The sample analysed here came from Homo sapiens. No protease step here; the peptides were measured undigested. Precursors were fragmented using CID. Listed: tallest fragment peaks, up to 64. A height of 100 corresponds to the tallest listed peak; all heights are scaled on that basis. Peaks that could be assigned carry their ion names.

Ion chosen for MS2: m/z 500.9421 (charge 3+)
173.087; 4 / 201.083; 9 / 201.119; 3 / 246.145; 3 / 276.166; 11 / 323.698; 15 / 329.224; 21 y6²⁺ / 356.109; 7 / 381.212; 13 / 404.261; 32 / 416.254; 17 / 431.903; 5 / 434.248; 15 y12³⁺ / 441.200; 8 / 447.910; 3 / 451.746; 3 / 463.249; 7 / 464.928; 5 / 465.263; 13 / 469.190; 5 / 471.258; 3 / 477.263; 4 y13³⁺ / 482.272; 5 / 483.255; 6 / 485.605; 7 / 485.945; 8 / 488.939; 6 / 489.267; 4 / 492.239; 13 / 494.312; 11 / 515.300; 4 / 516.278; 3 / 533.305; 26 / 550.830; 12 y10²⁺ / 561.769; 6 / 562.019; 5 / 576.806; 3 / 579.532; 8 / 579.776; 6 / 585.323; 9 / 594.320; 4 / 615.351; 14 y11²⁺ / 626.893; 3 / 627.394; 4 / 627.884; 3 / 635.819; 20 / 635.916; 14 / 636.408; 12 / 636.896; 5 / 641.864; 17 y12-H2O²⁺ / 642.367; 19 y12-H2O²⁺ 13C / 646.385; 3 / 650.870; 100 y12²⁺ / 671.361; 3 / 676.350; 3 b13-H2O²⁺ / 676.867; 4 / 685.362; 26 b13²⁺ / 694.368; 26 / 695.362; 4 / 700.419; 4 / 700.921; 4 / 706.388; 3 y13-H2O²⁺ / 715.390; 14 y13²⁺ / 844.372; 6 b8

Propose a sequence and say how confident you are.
{"AEAEASREARAKVI": 0.99}